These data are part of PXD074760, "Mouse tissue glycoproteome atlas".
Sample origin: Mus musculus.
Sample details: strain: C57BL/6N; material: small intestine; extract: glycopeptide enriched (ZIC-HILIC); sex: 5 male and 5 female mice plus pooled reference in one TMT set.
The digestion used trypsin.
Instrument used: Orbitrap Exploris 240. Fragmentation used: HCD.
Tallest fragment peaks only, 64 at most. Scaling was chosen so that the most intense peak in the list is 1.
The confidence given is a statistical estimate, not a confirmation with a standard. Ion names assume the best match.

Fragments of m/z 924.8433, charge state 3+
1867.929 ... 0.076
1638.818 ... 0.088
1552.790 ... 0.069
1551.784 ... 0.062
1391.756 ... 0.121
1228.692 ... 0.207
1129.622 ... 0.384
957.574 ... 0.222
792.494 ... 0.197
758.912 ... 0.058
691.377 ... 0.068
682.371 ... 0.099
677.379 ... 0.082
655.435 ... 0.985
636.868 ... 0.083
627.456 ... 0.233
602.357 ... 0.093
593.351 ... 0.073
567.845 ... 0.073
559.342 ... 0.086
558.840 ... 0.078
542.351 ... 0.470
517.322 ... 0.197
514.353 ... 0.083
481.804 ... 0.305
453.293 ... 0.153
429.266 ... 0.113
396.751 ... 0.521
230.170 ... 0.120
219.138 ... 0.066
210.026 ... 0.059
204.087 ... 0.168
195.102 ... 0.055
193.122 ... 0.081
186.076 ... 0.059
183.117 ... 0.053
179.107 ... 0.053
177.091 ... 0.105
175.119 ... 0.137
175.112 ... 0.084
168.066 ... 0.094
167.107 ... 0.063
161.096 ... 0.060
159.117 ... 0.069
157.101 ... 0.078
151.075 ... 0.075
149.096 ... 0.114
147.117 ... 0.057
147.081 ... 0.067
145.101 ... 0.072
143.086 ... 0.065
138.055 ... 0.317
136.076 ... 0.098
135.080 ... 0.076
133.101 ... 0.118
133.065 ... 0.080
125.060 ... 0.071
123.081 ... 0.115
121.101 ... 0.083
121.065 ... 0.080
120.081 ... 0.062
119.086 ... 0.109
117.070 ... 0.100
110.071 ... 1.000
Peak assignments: 110.071 is immonium H; 655.435 is b5; 396.751 is b6²⁺; 542.351 is b4; 1129.622 is y10; 481.804 is b8²⁺; 627.456 is y5; 957.574 is y8; 1228.692 is y11; 792.494 is b6; 517.322 is b9²⁺; 453.293 is b7²⁺; 175.119 is y1; 1391.756 is y12; 230.170 is tag ion; 429.266 is b3; 682.371 is b12-H2O²⁺; 136.076 is immonium Y; 602.357 is b11-H2O²⁺; 1638.818 is y14; 559.342 is b10-H2O²⁺ isotope; 514.353 is a4; 558.840 is b10-H2O²⁺; 1867.929 is y17; 567.845 is b10²⁺; 1552.790 is y13 isotope; 691.377 is b12²⁺; 1551.784 is y13
Best hit: [TMT6plex]-AAGIIHLGATSC[Carbamidomethyl]YVGDNTDLIILR
Probability correct: 99%
Formula: C119[13C]4H203N32[15N]O37S
Monoisotopic mass: 2771.4843 Da
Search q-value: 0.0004
Protein: Adenylosuccinate lyase (Adsl, P54822)
Protein positions: 102-125
Species: Mus musculus
Order not shown by the fragments: A1-G3, G15-D16, N17-D19